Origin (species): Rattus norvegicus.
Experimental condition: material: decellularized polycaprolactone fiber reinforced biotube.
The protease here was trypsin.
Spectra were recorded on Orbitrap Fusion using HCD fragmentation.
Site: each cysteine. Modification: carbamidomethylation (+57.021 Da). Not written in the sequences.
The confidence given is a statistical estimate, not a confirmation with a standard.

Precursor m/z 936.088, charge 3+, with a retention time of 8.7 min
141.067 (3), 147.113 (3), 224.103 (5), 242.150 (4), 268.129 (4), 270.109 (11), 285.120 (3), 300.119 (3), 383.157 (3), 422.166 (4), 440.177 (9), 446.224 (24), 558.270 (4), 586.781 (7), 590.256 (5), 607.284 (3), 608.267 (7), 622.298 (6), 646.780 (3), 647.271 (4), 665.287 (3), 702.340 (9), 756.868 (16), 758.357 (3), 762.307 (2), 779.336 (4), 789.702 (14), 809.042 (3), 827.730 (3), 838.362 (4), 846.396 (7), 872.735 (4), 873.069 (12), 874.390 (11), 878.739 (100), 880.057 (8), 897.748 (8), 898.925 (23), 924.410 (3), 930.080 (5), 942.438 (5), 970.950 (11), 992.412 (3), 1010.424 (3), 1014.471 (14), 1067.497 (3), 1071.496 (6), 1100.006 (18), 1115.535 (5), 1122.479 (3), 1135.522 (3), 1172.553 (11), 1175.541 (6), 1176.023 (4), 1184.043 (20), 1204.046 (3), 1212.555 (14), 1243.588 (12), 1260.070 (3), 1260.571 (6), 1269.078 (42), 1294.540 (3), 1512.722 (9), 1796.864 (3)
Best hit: DGPP[+15.9949]GPAGNSGSP[+15.9949]GNP[+15.9949]GVAGP[+15.9949]KGDAGQP[+15.9949]GEK (prob. 0.75) or none of these (prob. 0.25)
Observed mass: 2805.242 Da
Annotated peaks:
147.113,y1
242.150,int. P[+15.9949]K
268.129,int. GPP[+15.9949]
270.109,b3
285.120,int. P[+15.9949]GN
300.119,int. P[+15.9949]GE
383.157,b4
422.166,b5-H2O
440.177,b5
446.224,y4
558.270,y11^2+
586.781,y12^2+
590.256,b7-H2O
608.267,b7
622.298,y13^2+
665.287,b8
702.340,y7
756.868,y16^2+
762.307,b9-NH3
779.336,b9
874.390,y9
878.739,y29^3+
897.748,y30^3+
898.925,y19^2+
930.080,parent-H2O^3+
942.438,y20^2+
970.950,y21^2+
992.412,b12-H2O
1010.424,b12
1014.471,y22^2+
1071.496,y23^2+
1100.006,y24^2+
1115.535,y11
1135.522,y25^2+
1172.553,y12
1175.541,y26-NH3^2+
1184.043,y26^2+
1204.046,y27-NH3^2+
1212.555,y27^2+
1243.588,y13
1260.070,y28-H2O^2+
1260.571,y28-NH3^2+
1269.078,y28^2+
1294.540,b15
1512.722,y16